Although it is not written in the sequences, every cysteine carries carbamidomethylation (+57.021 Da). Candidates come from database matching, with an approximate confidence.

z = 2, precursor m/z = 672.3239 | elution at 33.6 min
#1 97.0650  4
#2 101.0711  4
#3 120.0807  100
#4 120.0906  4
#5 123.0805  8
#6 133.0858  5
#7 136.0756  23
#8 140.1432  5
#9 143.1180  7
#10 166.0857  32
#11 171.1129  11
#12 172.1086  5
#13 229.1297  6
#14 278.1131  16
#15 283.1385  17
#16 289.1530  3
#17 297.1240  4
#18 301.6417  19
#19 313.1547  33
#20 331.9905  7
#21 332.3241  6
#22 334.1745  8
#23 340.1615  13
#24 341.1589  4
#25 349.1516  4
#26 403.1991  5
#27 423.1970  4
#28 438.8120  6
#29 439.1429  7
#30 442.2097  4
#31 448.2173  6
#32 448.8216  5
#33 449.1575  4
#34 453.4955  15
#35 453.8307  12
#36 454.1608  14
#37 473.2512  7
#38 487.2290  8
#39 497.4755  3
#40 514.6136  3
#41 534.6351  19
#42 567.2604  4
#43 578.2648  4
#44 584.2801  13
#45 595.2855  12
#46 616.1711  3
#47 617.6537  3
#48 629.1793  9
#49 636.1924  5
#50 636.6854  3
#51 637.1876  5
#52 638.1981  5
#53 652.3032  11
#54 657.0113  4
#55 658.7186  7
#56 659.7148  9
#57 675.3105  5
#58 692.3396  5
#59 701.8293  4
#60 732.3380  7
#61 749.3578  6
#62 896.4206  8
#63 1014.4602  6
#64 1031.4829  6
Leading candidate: VAYNPFGPGQFF, confident, 99%
Modifications: none | Elemental formula: C67H86N14O16 | Monoisotopic mass: 1342.6346 Da | Mass error: -1.0 ppm | Matched intensity: 58% | Bonds covered: 7 of 11 | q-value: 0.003 | Precursor neutral mass: 1342.633 Da | Termini: one end was not made by the enzyme | Residues the ladder does not order: V1-A2, P5-F6, P8-Q10
Annotation: {"imm Q": 101.0711, "imm F": 120.0807, "imm Y": 136.0756, "a2+": 143.1180, "y1+": 166.0857, "b2+": 171.1129, "int YN": 278.1131, "int PGQ": 283.1385, "y2+": 313.1547, "b3+": 334.1745, "int GPGQ": 340.1615, "int AYN": 349.1516, "b4+": 448.2173, "y5-NH3+": 578.2648, "int PFGPGQ": 584.2801, "y5+": 595.2855, "y6+": 652.3032, "b6-NH3+": 675.3105, "b6+": 692.3396, "b7-NH3+": 732.3380, "b7+": 749.3578, "y8+": 896.4206, "b10-NH3+": 1014.4602, "b10+": 1031.4829}

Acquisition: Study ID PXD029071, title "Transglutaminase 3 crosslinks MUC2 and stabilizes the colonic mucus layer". Taxon: Mus musculus. The sample: strain: C57BL/6N; material: colonic mucus, MUC2 gel band; genotype: wild type. The proteins had been digested by trypsin. Instrument: Q Exactive HF, HCD.